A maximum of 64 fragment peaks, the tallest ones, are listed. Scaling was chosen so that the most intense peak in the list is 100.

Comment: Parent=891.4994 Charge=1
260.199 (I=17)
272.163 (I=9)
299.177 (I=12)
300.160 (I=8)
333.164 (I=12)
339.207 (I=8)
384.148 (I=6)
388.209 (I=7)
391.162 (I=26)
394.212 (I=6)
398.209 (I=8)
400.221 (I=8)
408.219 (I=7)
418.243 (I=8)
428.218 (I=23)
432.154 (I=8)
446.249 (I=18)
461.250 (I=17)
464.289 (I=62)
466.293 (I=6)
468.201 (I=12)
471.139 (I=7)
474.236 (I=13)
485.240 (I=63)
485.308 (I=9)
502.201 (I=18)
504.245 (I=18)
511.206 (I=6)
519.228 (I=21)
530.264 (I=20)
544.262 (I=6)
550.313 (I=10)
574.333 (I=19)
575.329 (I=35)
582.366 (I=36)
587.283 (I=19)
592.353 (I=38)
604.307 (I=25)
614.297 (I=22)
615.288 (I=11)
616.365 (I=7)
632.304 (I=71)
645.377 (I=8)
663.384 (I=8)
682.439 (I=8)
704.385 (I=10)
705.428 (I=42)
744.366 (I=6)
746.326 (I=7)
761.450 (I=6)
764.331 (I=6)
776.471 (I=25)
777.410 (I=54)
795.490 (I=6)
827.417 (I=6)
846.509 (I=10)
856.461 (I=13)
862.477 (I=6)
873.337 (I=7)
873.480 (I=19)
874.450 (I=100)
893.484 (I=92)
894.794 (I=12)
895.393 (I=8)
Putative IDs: {"DALQGFKI": "80%", "LDAQGFLK": "15%"}
The fragments do not clearly separate these candidates.
Precursor neutral mass: 890.492 Da
Peak assignments (best match):
- 260.199: y2
- 464.289: y4
- 592.353: y5
- 705.428: y6
- 776.471: y7
- 300.160: b3
- 428.218: b4
- 485.240: b5
- 632.304: b6
- 575.329: y5-NH3
- 614.297: b6-H2O
- 615.288: b6-NH3
- 272.163: a3
- 400.221: a4
- 604.307: a6
- 873.480: precursor-H2O
- 299.177: internal-LQG
- 333.164: internal-QGF
- 446.249: internal-LQGF
- 461.250: internal-QGFK

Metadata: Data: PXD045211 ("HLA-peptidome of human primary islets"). Sample organism: Homo sapiens. Recorded for this sample: material: pancreatic islets; clinical group: non-diabetic donor; treatment: none (untreated); extract: HLA class I-bound peptides (W6/32 immunoprecipitation). Digestion: none; peptides measured without protease treatment. Data were collected on timsTOF SCP.